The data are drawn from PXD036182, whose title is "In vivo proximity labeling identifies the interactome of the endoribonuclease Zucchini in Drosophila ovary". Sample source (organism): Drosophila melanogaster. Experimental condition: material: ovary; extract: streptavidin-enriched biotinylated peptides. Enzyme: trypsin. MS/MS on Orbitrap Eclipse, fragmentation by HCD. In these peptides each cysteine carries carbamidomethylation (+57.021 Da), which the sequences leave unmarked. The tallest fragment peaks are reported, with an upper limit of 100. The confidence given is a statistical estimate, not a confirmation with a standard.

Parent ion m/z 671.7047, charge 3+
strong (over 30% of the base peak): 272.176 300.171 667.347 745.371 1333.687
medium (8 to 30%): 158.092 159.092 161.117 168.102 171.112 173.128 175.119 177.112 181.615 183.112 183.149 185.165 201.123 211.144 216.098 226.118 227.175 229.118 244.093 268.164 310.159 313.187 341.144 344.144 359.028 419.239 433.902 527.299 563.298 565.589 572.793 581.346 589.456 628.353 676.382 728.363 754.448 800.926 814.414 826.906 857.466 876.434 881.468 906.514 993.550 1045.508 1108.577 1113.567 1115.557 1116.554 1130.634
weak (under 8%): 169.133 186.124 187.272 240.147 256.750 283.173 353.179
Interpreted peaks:
- y1+ +R, 175.12
- y3+ +PF, 419.24
- y7+, 906.51
- y8+ +S, 993.55
- y9+ +D, 1108.58
- y11+ +PQ, 1333.69
- y11++, 667.35
- y14++ +GPL, 800.93
- y15++ +L, 857.47
- b2+ +IW, 300.17
- y1-NH3+, 158.09
- a2+, 272.18
- internal-LG, 171.11
- internal-PL-CO, 183.15
- internal-PL, 211.14
- internal-QD-CO, 216.10
- internal-PQ, 226.12
- internal-QD, 244.09
- internal-LGP, 268.16
- internal-PQD, 341.14
- imm W, 159.09
Match: IWLGPLPQDSPYVKPFR
Assignment confidence: 99%
Mods: none; Formula: C98H145N23O23; Theoretical neutral mass: 2012.0884 Da; Matched intensity: 51%; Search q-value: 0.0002; Precursor neutral mass: 2012.092 Da